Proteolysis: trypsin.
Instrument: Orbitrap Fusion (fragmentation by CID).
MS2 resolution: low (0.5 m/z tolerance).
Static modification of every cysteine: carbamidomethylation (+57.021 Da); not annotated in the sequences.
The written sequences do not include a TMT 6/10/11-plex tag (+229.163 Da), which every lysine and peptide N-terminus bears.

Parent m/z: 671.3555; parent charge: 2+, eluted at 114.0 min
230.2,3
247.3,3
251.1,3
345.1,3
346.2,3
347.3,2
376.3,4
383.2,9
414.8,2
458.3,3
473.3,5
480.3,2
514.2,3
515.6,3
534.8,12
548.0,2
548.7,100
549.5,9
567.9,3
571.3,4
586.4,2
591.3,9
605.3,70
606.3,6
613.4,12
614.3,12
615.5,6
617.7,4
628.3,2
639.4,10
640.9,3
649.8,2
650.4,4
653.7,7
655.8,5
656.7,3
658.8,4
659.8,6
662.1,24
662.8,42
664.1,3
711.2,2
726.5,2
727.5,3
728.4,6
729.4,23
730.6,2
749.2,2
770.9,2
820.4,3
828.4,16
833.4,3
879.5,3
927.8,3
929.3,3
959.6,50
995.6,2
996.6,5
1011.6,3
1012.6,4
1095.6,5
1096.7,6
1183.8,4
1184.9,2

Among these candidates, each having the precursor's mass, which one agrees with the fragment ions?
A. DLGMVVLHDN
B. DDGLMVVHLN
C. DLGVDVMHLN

The answer is C. Counting the matched b and y ions gives 5 for A, 6 for B and 14 for C.

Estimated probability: 0.99
Identified fragments: 548.7 [b8(2+)]; 605.3 [b9(2+)]; 959.6 [b7]; 662.8 [prec-H2O(2+)]; 729.4 [b5]; 828.4 [b6]; 613.4 [y5]; 383.2 [y3]; 728.4 [y6]; 1096.7 [b8]; 514.2 [y4]; 345.1 [b1]; 458.3 [b2]; 586.4 [a4]